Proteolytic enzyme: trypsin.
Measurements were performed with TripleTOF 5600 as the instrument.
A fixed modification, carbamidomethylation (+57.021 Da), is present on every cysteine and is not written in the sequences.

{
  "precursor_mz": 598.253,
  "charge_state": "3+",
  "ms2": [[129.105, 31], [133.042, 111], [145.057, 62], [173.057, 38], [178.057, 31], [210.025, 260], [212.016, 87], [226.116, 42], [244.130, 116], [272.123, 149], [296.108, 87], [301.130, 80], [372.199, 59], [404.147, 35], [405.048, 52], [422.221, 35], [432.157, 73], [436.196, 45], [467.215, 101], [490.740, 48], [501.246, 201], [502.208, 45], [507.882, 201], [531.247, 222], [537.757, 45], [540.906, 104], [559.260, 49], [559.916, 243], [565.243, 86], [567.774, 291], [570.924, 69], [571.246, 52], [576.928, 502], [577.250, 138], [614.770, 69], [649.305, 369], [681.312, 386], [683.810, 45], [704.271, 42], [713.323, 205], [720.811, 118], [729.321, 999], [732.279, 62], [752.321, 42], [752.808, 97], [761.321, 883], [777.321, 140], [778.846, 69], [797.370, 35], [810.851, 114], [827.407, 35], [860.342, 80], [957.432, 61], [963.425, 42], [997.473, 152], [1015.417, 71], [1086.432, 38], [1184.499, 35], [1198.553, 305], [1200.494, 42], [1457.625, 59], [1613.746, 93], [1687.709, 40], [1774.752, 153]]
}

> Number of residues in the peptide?
14 amino acid residues.

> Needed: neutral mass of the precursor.
1791.737 Da, the result of (m/z minus 1.00728) times 3.

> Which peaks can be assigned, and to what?
y3 436.196, y4 565.243, y6 777.321, y7++ 467.215, y8++ 531.247, y9 1198.553, y10++ 681.312, y11++ 761.321, y11+++ 507.882, y12++ 810.851, y12+++ 540.906, y13+++ 559.916, b2 173.057, b3 272.123, b4 432.157, b6 732.279, b7 860.342, b10++ 614.770, y3-CH4SO 372.199, y4-CH4SO 501.246, y6-CH4SO 713.323, y10-CH4SO++ 649.305, y11-CH4SO++ 729.321, y11-H2O++ 752.321, y11-NH3++ 752.808, a3 244.130, prec-CH4SO+++ 576.928, imm C(cam) 133.042

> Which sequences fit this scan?
DGVCYHQRPDENM(ox)R - 99%